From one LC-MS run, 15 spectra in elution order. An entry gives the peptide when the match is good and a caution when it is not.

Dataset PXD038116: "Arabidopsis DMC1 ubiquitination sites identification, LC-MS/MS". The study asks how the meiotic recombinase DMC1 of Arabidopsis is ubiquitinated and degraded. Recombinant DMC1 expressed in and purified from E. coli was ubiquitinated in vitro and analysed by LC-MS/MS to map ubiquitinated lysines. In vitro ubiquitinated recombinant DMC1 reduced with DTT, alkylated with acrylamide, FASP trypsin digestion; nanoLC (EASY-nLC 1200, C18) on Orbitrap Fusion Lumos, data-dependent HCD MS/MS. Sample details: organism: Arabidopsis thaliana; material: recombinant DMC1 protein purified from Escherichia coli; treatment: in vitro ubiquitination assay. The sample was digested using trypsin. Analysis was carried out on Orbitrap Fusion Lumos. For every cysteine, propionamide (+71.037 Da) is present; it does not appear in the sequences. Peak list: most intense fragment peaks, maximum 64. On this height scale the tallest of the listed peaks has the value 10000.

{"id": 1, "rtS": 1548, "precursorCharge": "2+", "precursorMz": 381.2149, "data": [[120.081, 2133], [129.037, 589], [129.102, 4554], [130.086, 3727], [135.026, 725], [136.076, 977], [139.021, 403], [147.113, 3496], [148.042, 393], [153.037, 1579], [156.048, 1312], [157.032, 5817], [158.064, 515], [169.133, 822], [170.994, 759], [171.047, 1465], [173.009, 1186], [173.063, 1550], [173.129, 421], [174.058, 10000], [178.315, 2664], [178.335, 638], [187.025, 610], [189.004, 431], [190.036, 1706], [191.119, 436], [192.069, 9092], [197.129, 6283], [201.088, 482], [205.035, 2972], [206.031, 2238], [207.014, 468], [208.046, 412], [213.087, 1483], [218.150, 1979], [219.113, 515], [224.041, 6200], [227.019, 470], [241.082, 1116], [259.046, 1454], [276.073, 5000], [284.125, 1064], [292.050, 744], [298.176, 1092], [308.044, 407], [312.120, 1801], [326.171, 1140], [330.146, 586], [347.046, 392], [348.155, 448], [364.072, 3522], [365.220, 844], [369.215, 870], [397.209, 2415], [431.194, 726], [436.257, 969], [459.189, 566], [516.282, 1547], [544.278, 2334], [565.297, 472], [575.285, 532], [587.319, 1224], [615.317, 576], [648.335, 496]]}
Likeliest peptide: VPEAFAK
P(correct): 90%
Competing matches: PVEAFAK [5%]
Elemental formula: C36H56N8O10; Theoretical neutral mass: 760.4119 Da; Error: +4.3 ppm
Assignments (top candidate): 197.129: b2 | 129.102: y1-H2O | 130.086: y1-NH3 | 147.113: y1 | 397.209: b4 | 544.278: b5 | 120.081: immonium F | 218.150: y2 | 516.282: a5 | 587.319: a6 | 326.171: b3 | 298.176: a3 | 436.257: y4 | 369.215: a4 | 365.220: y3 | 169.133: a2 | 330.146: EAF-H2O internal | 615.317: b6 | 565.297: y5 | 348.155: EAF internal

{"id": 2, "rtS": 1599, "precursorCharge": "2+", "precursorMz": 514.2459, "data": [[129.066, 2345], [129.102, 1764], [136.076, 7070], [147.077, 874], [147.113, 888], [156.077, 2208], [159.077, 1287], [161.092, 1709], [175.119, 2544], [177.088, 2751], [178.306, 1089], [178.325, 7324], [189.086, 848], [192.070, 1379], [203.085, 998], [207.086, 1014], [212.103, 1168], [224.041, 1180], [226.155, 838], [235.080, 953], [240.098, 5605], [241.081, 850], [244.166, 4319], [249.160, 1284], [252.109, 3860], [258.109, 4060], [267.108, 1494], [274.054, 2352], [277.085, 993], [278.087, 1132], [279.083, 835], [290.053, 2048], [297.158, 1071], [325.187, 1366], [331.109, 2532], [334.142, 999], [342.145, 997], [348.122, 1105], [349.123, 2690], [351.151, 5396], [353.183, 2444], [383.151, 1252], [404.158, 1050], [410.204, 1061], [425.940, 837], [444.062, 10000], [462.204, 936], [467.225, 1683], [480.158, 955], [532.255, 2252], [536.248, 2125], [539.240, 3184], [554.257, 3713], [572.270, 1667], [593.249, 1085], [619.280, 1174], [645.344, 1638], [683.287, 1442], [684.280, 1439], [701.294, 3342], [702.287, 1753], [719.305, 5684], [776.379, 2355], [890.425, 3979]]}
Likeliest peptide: HNMLGGCPK
P(correct): 99%
Competing matches: none found
Elemental formula: C42H70N14O12S2; Theoretical neutral mass: 1026.4739 Da; Error: +3.2 ppm
Assignments: 244.166: y2 | 890.425: y8 | 252.109: b2 | 776.379: y7 | 532.255: y5 | 129.102: y1-H2O | 645.344: y6 | 383.151: b3 | 593.249: b6-NH3 | 235.080: b2-NH3 | 147.113: y1 | 226.155: y2-H2O

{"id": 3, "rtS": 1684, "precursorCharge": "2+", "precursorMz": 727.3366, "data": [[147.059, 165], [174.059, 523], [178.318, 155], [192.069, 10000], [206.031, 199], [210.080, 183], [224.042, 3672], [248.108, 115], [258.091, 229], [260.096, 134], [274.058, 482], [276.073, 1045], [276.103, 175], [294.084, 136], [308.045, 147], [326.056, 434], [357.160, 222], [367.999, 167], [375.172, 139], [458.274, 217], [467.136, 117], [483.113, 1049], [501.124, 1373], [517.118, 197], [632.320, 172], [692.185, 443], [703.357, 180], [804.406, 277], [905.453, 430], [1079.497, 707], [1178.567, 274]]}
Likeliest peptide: CTVCTTACPVSR
P(correct): 90%
Competing matches: none found
Elemental formula: C57H100N18O20S3; Theoretical neutral mass: 1452.6523 Da; Error: +4.3 ppm
Assignments: 1079.497: y9 | 905.453: y8 | 804.406: y7 | 1178.567: y10 | 258.091: b2-H2O | 357.160: b3-H2O | 458.274: y4 | 703.357: y6 | 276.103: b2 | 632.320: y5 | 147.059: a1 | 375.172: b3 | 248.108: a2

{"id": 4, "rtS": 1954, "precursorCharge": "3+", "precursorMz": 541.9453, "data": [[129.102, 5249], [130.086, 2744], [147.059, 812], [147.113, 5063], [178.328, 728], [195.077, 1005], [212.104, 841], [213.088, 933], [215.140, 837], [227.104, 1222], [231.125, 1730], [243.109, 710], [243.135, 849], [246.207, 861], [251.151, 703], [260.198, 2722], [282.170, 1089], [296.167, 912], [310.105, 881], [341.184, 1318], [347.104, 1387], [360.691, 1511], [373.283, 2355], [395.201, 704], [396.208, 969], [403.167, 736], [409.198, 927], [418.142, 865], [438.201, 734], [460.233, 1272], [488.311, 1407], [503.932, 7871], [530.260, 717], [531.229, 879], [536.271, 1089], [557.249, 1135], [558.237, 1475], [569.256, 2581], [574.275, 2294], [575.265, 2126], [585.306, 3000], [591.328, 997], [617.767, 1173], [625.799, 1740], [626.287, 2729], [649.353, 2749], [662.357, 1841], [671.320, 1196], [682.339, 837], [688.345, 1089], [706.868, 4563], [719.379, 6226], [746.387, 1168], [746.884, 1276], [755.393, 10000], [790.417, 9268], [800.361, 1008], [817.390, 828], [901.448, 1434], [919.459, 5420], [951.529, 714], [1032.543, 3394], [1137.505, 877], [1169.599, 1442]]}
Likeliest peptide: NPDKHLEAGCDLLK
P(correct): 99%
Competing matches: none found
Elemental formula: C69H114N20O23S; Theoretical neutral mass: 1622.8086 Da; Error: +3.3 ppm
Assignments: 755.393: y13 2+ | 790.417: y7 | 503.932: y13 3+ | 719.379: y6 | 919.459: y8 | 129.102: y1-H2O | 147.113: y1 | 706.868: y12 2+ | 1032.543: y9 | 585.306: y10 2+ | 649.353: y11 2+ | 130.086: y1-NH3 | 260.198: y2 | 373.283: y3 | 574.275: b5-H2O | 575.265: b5-NH3 | 662.357: y5 | 1169.599: y10 | 901.448: y8-H2O | 488.311: y4 | 347.104: GCD internal | 341.184: PDK internal | 746.884: y13-NH3 2+ | 460.233: y8 2+ | 617.767: b11-NH3 2+ | 746.387: y13-H2O 2+ | 688.345: b6-NH3 | 536.271: precursor-NH3 3+ | 195.077: b2-NH3 | 591.328: PDKHL internal | 213.088: PD internal | 409.198: b7-NH3 2+ | 310.105: b3-NH3 | 418.142: AGCD internal | 243.135: LE internal | 212.104: b2 | 215.140: LE-CO internal | 817.390: b7-NH3 | 403.167: CDL internal | 438.201: b4-NH3 | 251.151: HL internal

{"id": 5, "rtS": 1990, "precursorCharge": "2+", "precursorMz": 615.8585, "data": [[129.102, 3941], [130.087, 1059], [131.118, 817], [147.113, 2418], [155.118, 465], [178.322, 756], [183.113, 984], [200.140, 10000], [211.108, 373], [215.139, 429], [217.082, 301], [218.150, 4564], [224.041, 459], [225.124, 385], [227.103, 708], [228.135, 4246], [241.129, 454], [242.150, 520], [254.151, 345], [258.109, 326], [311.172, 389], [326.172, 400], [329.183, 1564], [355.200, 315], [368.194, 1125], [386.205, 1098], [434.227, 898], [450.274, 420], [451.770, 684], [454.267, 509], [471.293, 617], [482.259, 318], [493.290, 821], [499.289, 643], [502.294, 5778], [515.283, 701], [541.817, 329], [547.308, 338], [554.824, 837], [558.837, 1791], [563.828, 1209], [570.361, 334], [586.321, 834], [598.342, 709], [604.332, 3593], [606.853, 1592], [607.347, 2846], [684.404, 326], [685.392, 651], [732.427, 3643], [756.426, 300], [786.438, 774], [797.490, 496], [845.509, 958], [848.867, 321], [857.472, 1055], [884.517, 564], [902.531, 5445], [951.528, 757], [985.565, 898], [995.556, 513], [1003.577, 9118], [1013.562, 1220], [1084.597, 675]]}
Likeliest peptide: NLTGIKGLSEAK
P(correct): 99%
Competing matches: none found
Elemental formula: C53H95N15O18; Theoretical neutral mass: 1229.6980 Da; Error: +3.7 ppm
Assignments: 200.140: a2 | 1003.577: y10 | 502.294: y10 2+ | 902.531: y9 | 218.150: y2 | 228.135: b2 | 129.102: y1-H2O | 732.427: y7 | 604.332: y6 | 607.347: precursor-NH3 2+ | 147.113: y1 | 558.837: y11 2+ | 606.853: precursor-H2O 2+ | 329.183: b3 | 1013.562: b10 | 368.194: b4-H2O | 386.205: b4 | 130.087: y1-NH3 | 845.509: y8 | 434.227: y4 | 985.565: y10-H2O | 586.321: y6-H2O | 493.290: y10-H2O 2+ | 451.770: y9 2+ | 1084.597: b11 | 499.289: b5 | 471.293: a5 | 884.517: b9 | 995.556: b10-H2O | 797.490: b8 | 215.139: LT internal | 311.172: b3-H2O | 211.108: b2-NH3 | 547.308: y5 | 684.404: b7 | 482.259: b5-NH3 | 217.082: SE internal

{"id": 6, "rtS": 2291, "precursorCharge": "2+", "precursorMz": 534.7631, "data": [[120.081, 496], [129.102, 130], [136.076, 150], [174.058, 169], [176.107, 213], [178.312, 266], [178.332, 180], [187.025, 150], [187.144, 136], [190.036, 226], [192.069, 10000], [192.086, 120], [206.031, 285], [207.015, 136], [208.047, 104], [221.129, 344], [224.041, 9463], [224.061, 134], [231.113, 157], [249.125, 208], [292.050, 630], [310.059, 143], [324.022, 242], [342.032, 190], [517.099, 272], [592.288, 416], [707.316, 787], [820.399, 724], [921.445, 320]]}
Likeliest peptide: FTIDCSGVR
P(correct): 90%
Competing matches: none found
Elemental formula: C45H73N13O15S; Theoretical neutral mass: 1067.5070 Da; Error: +4.4 ppm
Assignments: 707.316: y6 | 820.399: y7 | 120.081: immonium F | 592.288: y5 | 221.129: a2 | 921.445: y8 | 249.125: b2 | 231.113: b2-H2O

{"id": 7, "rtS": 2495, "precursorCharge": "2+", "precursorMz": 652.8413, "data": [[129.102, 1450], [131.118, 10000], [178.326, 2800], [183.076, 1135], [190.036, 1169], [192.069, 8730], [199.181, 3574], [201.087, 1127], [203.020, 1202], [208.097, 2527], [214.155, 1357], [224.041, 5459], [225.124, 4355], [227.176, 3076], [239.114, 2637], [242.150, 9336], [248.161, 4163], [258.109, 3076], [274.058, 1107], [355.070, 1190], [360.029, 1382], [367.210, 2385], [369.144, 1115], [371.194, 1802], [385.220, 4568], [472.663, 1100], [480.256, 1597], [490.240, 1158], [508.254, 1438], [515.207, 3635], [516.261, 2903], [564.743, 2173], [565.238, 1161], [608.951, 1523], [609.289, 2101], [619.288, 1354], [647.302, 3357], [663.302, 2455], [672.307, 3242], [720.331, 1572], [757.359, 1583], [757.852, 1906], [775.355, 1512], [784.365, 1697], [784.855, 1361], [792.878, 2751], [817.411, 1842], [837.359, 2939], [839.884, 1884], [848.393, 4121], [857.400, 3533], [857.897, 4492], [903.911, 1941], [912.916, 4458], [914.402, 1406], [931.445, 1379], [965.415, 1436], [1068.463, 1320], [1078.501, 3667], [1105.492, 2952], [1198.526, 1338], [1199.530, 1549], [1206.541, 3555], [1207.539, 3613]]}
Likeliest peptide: ILLQCDNLCK
P(correct): 90%
Competing matches: none found
Elemental formula: C55H97N15O17S2; Theoretical neutral mass: 1303.6628 Da; Error: +4.0 ppm
Assignments: 1078.501: y8 | 199.181: a2 | 227.176: b2 | 837.359: y6 | 663.302: y5 | 129.102: y1-H2O | 965.415: y7
Apparently also in the isolation window: LQEAGIHTCNGLMMHTK/3 at m/z 652.32, with 242.150: b2 | 248.161: y2 | 371.194: b3 | 385.220: y3 | 516.261: y4 | 647.302: y5 | 817.411: y7 | 931.445: y8 | 1105.492: y9 | 1206.541: y10

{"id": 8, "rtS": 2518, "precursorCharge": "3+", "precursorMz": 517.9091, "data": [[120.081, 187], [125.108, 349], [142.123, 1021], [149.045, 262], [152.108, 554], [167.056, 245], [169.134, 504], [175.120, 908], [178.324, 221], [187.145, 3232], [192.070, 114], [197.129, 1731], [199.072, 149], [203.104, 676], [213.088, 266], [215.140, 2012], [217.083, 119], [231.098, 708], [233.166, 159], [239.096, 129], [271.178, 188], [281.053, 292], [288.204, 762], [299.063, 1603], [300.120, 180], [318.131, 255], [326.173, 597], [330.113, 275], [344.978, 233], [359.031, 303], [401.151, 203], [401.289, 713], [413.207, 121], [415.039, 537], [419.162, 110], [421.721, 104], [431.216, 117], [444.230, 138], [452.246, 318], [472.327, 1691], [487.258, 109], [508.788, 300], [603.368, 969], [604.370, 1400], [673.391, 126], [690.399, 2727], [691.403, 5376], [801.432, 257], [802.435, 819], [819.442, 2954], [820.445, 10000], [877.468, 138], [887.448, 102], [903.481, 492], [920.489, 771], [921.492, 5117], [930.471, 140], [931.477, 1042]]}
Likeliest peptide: FIDSSDFDAHEIR
P(correct): 90%
Competing matches: none found
Elemental formula: C68H98N18O24; Theoretical neutral mass: 1550.7001 Da; Error: +3.4 ppm
Assignments: 175.120: y1 | 288.204: y2 | 271.178: y2-NH3 | 120.081: immonium F | 233.166: a2 | 444.230: y7 2+ | 887.448: y7
Apparently also in the isolation window: LTQSMAIIR/2 at m/z 516.80, with 215.140: b2 | 401.289: y3 | 472.327: y4 | 603.368: y5 | 690.399: y6

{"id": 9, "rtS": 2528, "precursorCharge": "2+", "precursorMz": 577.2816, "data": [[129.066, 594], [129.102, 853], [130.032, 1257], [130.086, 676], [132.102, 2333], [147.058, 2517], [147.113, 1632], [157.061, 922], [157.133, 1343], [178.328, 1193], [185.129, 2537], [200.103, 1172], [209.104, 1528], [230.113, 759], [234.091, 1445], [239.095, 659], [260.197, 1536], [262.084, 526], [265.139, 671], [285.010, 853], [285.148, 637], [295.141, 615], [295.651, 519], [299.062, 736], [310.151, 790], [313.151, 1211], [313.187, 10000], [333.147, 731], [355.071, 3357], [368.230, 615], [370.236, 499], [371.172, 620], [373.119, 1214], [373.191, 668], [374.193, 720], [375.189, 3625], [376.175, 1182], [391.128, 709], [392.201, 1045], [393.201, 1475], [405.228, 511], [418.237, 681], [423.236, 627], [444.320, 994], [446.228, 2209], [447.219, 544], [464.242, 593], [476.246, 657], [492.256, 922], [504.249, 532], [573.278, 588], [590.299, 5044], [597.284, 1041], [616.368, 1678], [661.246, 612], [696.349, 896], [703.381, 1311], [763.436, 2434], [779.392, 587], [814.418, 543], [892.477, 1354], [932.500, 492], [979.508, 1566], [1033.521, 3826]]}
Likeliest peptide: CSEFGDAIIK
P(correct): 99%
Competing matches: none found
Elemental formula: C50H80N12O17S; Theoretical neutral mass: 1152.5485 Da; Error: +0.1 ppm
Assignments: 147.058: a1 | 763.436: y7 | 616.368: y6 | 147.113: y1 | 979.508: y9 | 260.197: y2 | 234.091: a2 | 892.477: y8 | 373.119: b3-H2O | 444.320: y4 | 129.102: y1-H2O | 391.128: b3 | 130.086: y1-NH3 | 262.084: b2

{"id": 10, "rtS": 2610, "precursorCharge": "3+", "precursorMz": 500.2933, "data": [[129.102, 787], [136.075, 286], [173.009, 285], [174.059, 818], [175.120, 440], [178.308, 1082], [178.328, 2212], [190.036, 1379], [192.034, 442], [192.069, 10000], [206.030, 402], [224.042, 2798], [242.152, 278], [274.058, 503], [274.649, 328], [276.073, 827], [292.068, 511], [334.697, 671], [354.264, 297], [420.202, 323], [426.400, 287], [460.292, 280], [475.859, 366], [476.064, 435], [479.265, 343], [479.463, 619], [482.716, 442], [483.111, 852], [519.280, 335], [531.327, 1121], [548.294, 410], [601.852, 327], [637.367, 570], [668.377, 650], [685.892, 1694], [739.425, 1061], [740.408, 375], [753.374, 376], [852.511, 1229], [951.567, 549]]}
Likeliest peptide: KPAGGHVLAHAATIR
P(correct): 99%
Competing matches: none found
Elemental formula: C66H111N23O17; Theoretical neutral mass: 1497.8528 Da; Error: +3.5 ppm
Assignments: 685.892: y14 2+ | 852.511: y8 | 531.327: y5 | 739.425: y7 | 334.697: y6 2+ | 668.377: y6 | 637.367: y13 2+ | 951.567: y9 | 175.120: y1 | 548.294: b6 | 274.649: b6 2+ | 601.852: y12 2+ | 420.202: PAGGH internal | 460.292: y4

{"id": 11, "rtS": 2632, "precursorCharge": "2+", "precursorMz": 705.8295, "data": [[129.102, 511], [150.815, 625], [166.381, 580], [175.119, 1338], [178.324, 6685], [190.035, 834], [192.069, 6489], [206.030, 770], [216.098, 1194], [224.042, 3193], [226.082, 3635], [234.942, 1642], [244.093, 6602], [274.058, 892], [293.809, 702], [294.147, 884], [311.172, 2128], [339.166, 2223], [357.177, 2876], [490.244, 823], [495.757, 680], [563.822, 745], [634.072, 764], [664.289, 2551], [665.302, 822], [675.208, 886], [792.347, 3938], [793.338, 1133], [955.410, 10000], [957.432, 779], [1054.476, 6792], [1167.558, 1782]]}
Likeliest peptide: ENIVYQCWER
P(correct): 99%
Competing matches: none found
Elemental formula: C62H91N17O19S; Theoretical neutral mass: 1409.6398 Da; Error: +3.3 ppm
Assignments: 955.410: y6 | 1054.476: y7 | 244.093: b2 | 792.347: y5 | 226.082: b2-H2O | 357.177: b3 | 664.289: y4 | 339.166: b3-H2O | 1167.558: y8 | 175.119: y1 | 216.098: a2 | 490.244: y3

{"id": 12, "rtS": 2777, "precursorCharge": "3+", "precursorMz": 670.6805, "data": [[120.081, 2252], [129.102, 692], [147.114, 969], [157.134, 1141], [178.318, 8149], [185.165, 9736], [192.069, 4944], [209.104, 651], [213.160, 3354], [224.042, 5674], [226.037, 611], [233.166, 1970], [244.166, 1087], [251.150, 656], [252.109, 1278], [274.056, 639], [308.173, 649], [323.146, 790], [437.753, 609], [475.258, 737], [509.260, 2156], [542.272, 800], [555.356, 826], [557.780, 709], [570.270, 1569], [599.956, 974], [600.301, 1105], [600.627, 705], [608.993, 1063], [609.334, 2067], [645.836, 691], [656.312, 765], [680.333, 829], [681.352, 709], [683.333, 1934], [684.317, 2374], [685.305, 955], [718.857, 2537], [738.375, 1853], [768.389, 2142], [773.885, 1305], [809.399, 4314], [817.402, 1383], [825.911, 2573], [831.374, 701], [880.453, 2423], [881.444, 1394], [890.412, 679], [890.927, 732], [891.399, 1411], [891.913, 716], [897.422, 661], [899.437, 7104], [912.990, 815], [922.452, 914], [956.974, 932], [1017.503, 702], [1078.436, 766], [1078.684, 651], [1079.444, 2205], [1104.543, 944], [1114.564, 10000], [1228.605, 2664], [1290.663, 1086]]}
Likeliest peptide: VIFDVAHNPHAAEYLTGR
P(correct): 99%
Competing matches: none found
Elemental formula: C91H136N26O26; Theoretical neutral mass: 2009.0119 Da; Error: +3.9 ppm
Assignments: 1114.564: y10 | 185.165: a2 | 899.437: y16 2+ | 213.160: b2 | 1228.605: y11 | 825.911: y15 2+ | 718.857: y13 2+ | 880.453: y8 | 120.081: immonium F | 509.260: y9 2+ | 768.389: y14 2+ | 609.334: y5 | 683.333: y12 2+ | 738.375: y6 | 881.444: b16-NH3 2+ | 817.402: y15-NH3 2+ | 773.885: b14-H2O 2+ | 252.109: HN internal | 599.956: y16 3+ | 323.146: AHN internal | 475.258: b4 | 890.927: y16-NH3 2+ | 557.780: y10 2+ | 1017.503: y9 | 209.104: AH internal | 308.173: VAH internal

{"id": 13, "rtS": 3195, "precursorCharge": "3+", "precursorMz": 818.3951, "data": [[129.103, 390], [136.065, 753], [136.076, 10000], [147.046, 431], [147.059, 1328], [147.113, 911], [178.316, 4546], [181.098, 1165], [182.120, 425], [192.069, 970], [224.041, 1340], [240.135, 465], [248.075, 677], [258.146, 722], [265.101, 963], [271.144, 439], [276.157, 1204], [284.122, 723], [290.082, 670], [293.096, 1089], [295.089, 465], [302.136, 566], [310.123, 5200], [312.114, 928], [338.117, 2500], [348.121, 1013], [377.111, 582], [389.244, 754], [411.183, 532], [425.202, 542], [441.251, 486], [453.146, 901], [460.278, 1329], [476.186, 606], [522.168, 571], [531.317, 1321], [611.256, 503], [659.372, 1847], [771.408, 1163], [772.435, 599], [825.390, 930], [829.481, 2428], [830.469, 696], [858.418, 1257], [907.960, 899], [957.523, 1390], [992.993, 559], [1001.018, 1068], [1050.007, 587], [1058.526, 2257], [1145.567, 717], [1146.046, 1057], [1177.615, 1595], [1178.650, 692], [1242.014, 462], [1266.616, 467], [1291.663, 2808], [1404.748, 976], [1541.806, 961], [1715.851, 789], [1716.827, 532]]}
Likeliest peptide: YCDSVVCHINGYQGIQAALEK
P(correct): 99%
Competing matches: none found
Elemental formula: C106H165N29O34S2; Theoretical neutral mass: 2452.1515 Da; Error: +4.9 ppm
Assignments: 136.076: immonium Y | 310.123: a2 | 1291.663: y12 | 338.117: b2 | 829.481: y8 | 1058.526: y19 2+ | 659.372: y6 | 1177.615: y11 | 957.523: y9 | 460.278: y4 | 531.317: y5 | 858.418: y15 2+ | 276.157: y2 | 771.408: y14 2+ | 1001.018: y18 2+ | 1404.748: y13 | 1541.806: y14 | 312.114: CH internal | 147.113: y1 | 453.146: b3 | 907.960: y16 2+ | 1715.851: y15 | 389.244: y3 | 284.122: DSV-H2O internal | 258.146: y2-H2O | 1145.567: y20 2+ | 290.082: CD internal | 1050.007: y19-NH3 2+ | 377.111: CDS internal | 522.168: b4-H2O | 302.136: DSV internal | 411.183: VCH internal | 129.103: y1-H2O

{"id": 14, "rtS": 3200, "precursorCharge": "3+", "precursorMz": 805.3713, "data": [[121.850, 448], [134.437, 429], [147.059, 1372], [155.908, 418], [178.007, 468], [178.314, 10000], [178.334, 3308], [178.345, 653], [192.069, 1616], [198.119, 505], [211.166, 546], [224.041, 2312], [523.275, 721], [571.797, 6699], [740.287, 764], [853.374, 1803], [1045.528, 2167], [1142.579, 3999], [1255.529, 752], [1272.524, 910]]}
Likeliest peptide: CPHAMEICSSAPPLEEFTPGR
P(correct): 60%
Competing matches: none found
Assignments: 571.797: y10 2+ | 1142.579: y10 | 1045.528: y9 | 853.374: b7 | 147.059: a1 | 1272.524: b11 | 740.287: b6 | 523.275: y9 2+

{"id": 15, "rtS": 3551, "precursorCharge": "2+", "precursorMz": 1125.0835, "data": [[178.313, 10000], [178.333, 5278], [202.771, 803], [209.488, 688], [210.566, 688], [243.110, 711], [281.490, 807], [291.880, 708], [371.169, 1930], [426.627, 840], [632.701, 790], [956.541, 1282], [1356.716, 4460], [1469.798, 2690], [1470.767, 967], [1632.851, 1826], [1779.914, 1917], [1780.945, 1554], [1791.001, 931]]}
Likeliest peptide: NQQVFYIGTNQPEVLTEIR
P(correct): 90%
Competing matches: none found
Elemental formula: C100H157N27O32; Theoretical neutral mass: 2248.1488 Da; Error: +1.6 ppm
Assignments: 1356.716: y12 | 1469.798: y13 | 371.169: b3 | 1779.914: y15 | 1632.851: y14 | 956.541: y8 | 243.110: b2